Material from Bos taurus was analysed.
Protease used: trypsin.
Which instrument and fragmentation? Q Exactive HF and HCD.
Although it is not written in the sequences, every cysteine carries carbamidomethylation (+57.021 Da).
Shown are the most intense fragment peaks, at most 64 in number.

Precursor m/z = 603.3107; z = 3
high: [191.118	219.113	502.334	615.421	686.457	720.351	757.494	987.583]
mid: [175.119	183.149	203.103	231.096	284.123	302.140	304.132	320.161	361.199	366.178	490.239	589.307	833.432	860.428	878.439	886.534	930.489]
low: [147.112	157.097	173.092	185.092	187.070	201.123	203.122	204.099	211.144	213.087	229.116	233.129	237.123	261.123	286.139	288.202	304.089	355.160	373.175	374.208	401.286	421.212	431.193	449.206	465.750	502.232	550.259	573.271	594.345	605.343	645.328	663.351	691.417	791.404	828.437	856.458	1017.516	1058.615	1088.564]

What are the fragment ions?
175.119 y1 +R
361.199 y2 +W
490.239 y3 +E
589.307 y4 +V
720.351 y5 +M
833.432 y6 +I
930.489 y7 +P
465.750 y7++
1017.516 y8 +S
229.116 b2 +VE
366.178 b3 +H
550.259 b5 +PS
663.351 b6 +L
791.404 b7 +Q
878.439 b8 +S
1088.564 b10 +PI
645.328 b6-H2O
860.428 b8-H2O
201.123 a2

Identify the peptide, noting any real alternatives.
VEHPSLQSPIMVEWR (high, 99%)
Looks chimeric with: FATEAAITILR/2 at m/z 603.35, with b2 219.113, y2 288.202, b3 320.161, y3 401.286, b4 449.206, y4 502.334, y5 615.421, y6 686.457, y7 757.494, y8 886.534, y9 987.583, y10 1058.615